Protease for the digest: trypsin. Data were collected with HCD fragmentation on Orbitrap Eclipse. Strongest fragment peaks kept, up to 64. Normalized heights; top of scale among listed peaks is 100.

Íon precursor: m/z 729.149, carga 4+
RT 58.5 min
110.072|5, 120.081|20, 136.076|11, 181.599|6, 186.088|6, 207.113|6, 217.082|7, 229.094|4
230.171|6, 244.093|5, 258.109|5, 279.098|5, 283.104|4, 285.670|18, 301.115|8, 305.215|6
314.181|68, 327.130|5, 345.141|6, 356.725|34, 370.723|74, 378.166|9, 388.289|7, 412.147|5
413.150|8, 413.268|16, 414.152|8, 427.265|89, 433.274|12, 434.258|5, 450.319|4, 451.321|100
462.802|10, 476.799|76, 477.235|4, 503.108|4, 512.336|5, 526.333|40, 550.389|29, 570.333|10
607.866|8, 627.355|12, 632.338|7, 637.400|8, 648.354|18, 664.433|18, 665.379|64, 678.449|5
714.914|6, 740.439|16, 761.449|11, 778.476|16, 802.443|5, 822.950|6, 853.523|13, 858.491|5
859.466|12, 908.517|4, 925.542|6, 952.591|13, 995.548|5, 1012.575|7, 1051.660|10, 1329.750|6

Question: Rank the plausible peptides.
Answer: (tmtpro)-GAHGIIVVYDVTDQESFNNVK(tmtpro) - high

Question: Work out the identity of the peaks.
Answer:
imm. H 110.072
imm. F 120.081
imm. Y 136.076
internal TD 217.082
internal NN 229.094
internal DQ 244.093
internal QE 258.109
internal YD 279.098
b3^2+ 285.670
cleaved tag 305.215
b4^2+ 314.181
internal TDQ-H2O 327.130
internal TDQ 345.141
b5^2+ 370.723
internal VYD 378.166
b6^2+ 427.265
b2 433.274
y1 451.321
b7^2+ 476.799
internal VVYD 477.235
b8^2+ 526.333
y2 550.389
b3 570.333
b9^2+ 607.866
b4 627.355
y3 664.433
b10^2+ 665.379
b11^2+ 714.914
b5 740.439
y4-NH3 761.449
y4 778.476
b13^2+ 822.950
b6 853.523
y5-NH3 908.517
y5 925.542
b7 952.591
y6-NH3 995.548
y6 1012.575
b8 1051.660
b10 1329.750

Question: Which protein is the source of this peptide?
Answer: Ras-related protein Rab-1A (Rab1a, P62821), residues 83 to 103.

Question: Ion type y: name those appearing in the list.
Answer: y1, y2, y3, y4, y5 and y6.

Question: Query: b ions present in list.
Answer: b2, b3, b4, b5, b6, b7, b8, b9, b10, b11 and b13.

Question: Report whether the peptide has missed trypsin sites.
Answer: Count: 0.